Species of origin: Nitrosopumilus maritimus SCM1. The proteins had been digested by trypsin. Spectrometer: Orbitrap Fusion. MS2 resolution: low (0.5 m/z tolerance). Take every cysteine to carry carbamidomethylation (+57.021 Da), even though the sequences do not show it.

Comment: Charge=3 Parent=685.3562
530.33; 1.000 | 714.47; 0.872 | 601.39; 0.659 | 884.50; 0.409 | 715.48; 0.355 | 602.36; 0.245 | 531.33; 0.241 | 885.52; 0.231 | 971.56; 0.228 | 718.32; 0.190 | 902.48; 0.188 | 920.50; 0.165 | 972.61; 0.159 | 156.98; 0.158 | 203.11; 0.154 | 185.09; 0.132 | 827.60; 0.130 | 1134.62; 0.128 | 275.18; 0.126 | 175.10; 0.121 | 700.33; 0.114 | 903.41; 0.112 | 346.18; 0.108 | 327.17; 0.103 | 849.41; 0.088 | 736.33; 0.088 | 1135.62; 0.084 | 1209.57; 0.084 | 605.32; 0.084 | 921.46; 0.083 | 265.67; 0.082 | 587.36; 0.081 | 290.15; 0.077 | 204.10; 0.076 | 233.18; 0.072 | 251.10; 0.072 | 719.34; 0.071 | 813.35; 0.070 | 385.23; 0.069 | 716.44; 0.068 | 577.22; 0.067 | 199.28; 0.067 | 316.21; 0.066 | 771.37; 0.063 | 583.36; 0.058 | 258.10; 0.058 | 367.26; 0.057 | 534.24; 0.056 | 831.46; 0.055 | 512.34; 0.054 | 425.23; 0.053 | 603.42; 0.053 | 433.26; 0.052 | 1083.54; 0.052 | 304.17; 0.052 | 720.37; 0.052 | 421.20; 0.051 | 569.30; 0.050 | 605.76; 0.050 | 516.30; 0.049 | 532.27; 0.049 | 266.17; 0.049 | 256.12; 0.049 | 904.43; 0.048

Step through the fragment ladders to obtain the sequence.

Neutral mass 2053.047 Da (precursor m/z 685.3562, 3+).

y-ion series, C-terminus onward, starting at 19.018 (water plus a proton):
y ion 275.18: +256.16 = perhaps K/Q + K/Q
y ion 346.18: +71.00 = A
y ion 433.26: +87.08 = S
y ion 530.33: +97.07 = P
y ion 601.39: +71.06 = A
y ion 714.47: +113.08 = L/I
y ion 827.60: +113.13 = L/I
y ion 884.50: +56.90 = G
y ion 971.56: +87.06 = S
y ion 1134.62: +163.06 = Y
Remainder from the last y ion to MH+: 919.43 = a stretch of undetermined residues

Starting from a proton (1.007), the b series reads from the N-terminus:
b2 203.11: +202.10 = a gap that fits A + M, or D + S, or T + T (order open)
b4 421.20: +218.09 = a gap that fits A + F, or A + M(+15.99), or M + S (order open)
b ion 736.33: +315.13 = a gap that fits E + W (order open)
b ion 849.41: +113.08 = L/I
b ion 920.50: +71.09 = A
b ion 1083.54: +163.04 = Y

Putting the steps together: {202.10}{218.09}{315.13}LAYSGLLAPSA{256.16}. This is not a full sequence. Mass does not tell L from I, so L stands for either.

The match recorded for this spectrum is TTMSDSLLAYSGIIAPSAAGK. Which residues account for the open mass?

202.10: TT, 202.095 by calculation
218.09: MS, 218.073 by calculation
315.13: DSL, 315.143 by calculation
256.16: AGK, 256.154 by calculation
Calculated mass 2053.040 Da; observed 2053.047 Da.

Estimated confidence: 99%
Ion assignments:
* 175.10 = a2
* 185.09 = b2-H2O
* 203.11 = b2
* 258.10 = y3-NH3
* 265.67 = y6^2
* 275.18 = y3
* 316.21 = b3-H2O
* 346.18 = y4
* 421.20 = b4
* 433.26 = y5
* 512.34 = y6-H2O
* 530.33 = y6
* 531.33 = y6 iso1
* 583.36 = y7-H2O
* 601.39 = y7
* 602.36 = y7 iso1
* 605.32 = b12-H2O^2 or b6-H2O
* 714.47 = y8
* 715.48 = y8 iso1
* 718.32 = b7-H2O
* 719.34 = b7-H2O iso1
* 736.33 = b7
* 827.60 = y9
* 831.46 = b8-H2O
* 849.41 = b8
* 884.50 = y10
* 885.52 = y10 iso1
* 902.48 = b9-H2O
* 903.41 = b9-H2O iso1
* 920.50 = b9
* 921.46 = b9 iso1
* 971.56 = y11
* 972.61 = y11 iso1
* 1083.54 = b10
* 1134.62 = y12
* 1135.62 = y12 iso1
* 1209.57 = b12-H2O